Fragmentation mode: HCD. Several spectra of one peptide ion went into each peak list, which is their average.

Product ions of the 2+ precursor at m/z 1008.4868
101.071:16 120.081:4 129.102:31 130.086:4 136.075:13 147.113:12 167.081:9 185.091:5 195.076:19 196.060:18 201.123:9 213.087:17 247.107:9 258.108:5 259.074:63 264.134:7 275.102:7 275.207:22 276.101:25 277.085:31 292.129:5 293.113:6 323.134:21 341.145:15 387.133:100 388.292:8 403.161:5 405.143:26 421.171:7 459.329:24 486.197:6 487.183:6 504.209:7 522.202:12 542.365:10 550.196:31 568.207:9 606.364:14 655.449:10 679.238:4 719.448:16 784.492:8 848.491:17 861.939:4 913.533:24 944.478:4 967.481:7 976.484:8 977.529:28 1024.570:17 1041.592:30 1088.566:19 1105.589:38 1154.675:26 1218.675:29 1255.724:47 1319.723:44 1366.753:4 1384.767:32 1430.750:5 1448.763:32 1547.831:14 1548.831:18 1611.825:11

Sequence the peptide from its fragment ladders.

Taking the precursor at m/z 1008.4868 with its charge of 2+, we get a neutral mass of 2014.959 Da.

y series from the C-terminal end, starting value H2O + H+ (19.018):
y1 147.113: +128.095 = K
y2 275.207: +128.094 = K
y3 388.292: +113.085 = L/I
y4 459.329: +71.037 = A
y5 606.364: +147.035 = M(+15.99)
y6 719.448: +113.084 = L/I
y7 848.491: +129.043 = E
y8 977.529: +129.038 = E
y9 1105.589: +128.060 = Q
y10 1218.675: +113.086 = L/I
y11 1319.723: +101.048 = T
y12 1448.763: +129.040 = E
y13 1611.825: +163.062 = Y
Whole peptide (MH+) minus the last y ion: 404.14 = a gap (residues unknown)

b fragments, read from the N-terminus, starting with one proton (1.007):
b2 277.085: +276.078 = a gap, perhaps E + M(+15.99)
b3 405.143: +128.058 = Q
b4 568.207: +163.064 = Y

These steps get as far as [gap 276.078]QYETLQEELM(ox)ALKK, leaving the gaps open. Read L as L or I.

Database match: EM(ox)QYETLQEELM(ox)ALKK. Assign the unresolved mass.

The gap of 276.078 is EM(ox), calculated 276.078.
Whole peptide: calculated 2014.959 Da, measured 2014.959.

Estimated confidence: 0.99
Matched peaks: imm(Q) 101.071 | y1-18 129.102 | y1-17 130.086 | imm(Y) 136.075 | y1 147.113 | b2-64 213.087 | internal QE 258.108 | b2-18 259.074 | internal QY-28 264.134 | internal YE-18 275.102 | y2 275.207 | internal M(ox)Q 276.101 | b2 277.085 | internal QY 292.129 | internal YE 293.113 | b3-64 341.145 | b3-18 387.133 | y3 388.292 | internal QYE-18 403.161 | b3 405.143 | internal QYE 421.171 | y4 459.329 | b4-64 504.209 | y5-64 542.365 | b4-18 550.196 | b4 568.207 | y5 606.364 | y6-64 655.449 | b5-18 679.238 | y6 719.448 | y7-64 784.492 | y7 848.491 | y14-17^2 861.939 | y8-64 913.533 | parent-64^2 976.484 | y8 977.529 | y9-64 1041.592 | y9-17 1088.566 | y9 1105.589 | y10-64 1154.675 | y10 1218.675 | y11-64 1255.724 | y11 1319.723 | y12-64 1384.767 | y12-18 1430.750 | y12 1448.763 | y13-64 1547.831 | y13-64 M+1 1548.831 | y13 1611.825